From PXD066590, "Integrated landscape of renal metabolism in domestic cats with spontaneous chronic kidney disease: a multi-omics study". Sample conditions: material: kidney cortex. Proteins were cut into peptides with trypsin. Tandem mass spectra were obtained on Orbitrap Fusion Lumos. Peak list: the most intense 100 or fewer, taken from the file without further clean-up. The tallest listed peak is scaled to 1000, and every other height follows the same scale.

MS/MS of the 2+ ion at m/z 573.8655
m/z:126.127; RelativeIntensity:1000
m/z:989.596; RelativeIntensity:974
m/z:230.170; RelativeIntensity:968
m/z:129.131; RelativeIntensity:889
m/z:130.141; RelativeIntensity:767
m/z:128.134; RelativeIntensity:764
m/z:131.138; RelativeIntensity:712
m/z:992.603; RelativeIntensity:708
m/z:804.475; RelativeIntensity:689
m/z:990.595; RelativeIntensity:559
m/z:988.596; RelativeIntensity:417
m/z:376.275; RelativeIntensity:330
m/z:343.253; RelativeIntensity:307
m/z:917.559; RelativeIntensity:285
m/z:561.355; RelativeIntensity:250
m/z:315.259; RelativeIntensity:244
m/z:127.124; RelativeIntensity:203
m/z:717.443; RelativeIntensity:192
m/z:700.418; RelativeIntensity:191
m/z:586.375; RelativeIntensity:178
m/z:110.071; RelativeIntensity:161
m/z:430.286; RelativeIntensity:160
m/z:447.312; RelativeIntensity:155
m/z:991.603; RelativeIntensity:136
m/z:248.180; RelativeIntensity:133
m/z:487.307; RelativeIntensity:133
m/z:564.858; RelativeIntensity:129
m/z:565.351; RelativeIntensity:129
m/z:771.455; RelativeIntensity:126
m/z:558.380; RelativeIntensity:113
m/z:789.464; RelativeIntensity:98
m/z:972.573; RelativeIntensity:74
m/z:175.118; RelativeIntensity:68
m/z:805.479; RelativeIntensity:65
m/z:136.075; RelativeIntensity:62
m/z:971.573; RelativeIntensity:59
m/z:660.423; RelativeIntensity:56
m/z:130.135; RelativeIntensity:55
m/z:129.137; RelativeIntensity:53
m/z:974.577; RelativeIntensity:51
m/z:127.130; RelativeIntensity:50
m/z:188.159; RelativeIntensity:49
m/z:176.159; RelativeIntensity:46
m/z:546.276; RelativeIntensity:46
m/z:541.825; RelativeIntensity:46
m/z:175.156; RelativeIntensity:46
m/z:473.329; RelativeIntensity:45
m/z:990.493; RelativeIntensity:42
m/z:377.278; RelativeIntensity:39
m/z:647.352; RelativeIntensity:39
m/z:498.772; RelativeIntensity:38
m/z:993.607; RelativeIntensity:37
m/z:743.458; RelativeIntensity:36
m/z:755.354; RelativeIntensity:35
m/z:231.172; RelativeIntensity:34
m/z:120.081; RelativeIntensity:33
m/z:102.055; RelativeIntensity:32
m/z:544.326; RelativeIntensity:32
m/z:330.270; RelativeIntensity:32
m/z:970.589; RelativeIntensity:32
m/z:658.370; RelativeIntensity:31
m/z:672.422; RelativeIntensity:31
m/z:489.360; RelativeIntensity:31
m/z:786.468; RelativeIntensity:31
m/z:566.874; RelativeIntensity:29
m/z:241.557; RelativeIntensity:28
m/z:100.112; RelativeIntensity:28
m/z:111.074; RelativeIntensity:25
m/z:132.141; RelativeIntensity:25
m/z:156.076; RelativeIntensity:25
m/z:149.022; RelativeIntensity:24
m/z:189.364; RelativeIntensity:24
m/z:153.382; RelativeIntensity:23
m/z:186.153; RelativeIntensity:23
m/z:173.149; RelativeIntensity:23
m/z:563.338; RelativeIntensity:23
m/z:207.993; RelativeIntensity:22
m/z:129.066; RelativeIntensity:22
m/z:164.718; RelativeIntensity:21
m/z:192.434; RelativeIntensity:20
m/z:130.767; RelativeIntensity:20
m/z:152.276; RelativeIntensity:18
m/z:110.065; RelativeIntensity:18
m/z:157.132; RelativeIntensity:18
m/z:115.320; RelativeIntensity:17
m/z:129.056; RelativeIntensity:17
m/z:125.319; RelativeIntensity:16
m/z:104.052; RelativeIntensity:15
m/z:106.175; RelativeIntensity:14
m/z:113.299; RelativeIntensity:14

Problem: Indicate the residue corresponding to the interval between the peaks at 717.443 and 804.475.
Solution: The interval measures 87.032 and matches serine (S), residue mass 87.032.

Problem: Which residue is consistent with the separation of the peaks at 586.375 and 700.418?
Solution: The spacing of 114.043 matches asparagine (N), whose residue mass is 114.043.

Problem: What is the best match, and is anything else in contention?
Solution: [TMT6plex]-ISGVNAK[TMT6plex], firm, 99%

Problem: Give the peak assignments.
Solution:
| m/z | ion |
|---|---|
| 126.127 | reporter |
| 230.170 | tag ion |
| 129.131 | reporter |
| 130.141 | reporter |
| 128.134 | reporter |
| 131.138 | reporter |
| 804.475 | y6 |
| 376.275 | y1 |
| 343.253 | b1 |
| 561.355 | y3 |
| 315.259 | a1 |
| 127.124 | reporter |
| 717.443 | y5 |
| 700.418 | b5 |
| 586.375 | b4 |
| 430.286 | b2 |
| 447.312 | y2 |
| 487.307 | b3 |
| 564.858 | p-H2O++ |
| 565.351 | p-NH3++ |
| 771.455 | b6 |
| 558.380 | a4 |
| 805.479 | y6 isotope |
| 660.423 | y4 |
| 130.135 | reporter |
| 129.137 | reporter |
| 127.130 | reporter |
| 377.278 | y1 isotope |
| 743.458 | a6 |
| 231.172 | tag ion isotope |
| 544.326 | y3-NH3 |
| 672.422 | a5 |
| 786.468 | y6-H2O |
| 132.141 | reporter isotope |